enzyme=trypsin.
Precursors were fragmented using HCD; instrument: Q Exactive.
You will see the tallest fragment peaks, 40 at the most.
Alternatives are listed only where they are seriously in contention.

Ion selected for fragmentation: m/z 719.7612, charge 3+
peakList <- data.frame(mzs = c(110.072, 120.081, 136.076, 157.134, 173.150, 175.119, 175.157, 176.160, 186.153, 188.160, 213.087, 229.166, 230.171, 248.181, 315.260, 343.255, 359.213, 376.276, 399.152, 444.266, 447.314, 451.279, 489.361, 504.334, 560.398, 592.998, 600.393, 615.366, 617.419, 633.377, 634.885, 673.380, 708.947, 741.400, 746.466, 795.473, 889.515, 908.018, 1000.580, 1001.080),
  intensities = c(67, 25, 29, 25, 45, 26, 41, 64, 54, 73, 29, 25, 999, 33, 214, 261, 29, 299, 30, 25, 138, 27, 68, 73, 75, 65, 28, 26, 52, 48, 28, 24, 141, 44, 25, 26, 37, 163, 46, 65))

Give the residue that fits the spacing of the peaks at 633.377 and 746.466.
It works out to 113.089, which fits leucine or isoleucine (L/I) (residue mass 113.084).

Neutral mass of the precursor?
That works out to 2156.262 Da: (m/z − 1.00728) × 3.

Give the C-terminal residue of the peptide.
Lysine, written K.

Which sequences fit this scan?
(+229.16)-LPEGDLGK(+229.16)E(+14.02)IEQK(+229.16)
Posterior probability: 90%

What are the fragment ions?
230.171: cleaved tag
315.260: a1
343.255: b1
376.276: y1
399.152: PEGD internal
504.334: y2
615.366: y3-H2O
633.377: y3
634.885: b8^2+
708.947: y8^2+
741.400: b5
746.466: y4
889.515: y5
908.018: y12^2+

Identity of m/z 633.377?
Peak at m/z 633.377, assigned y3: the last 3 residues (EQK), charge 1+.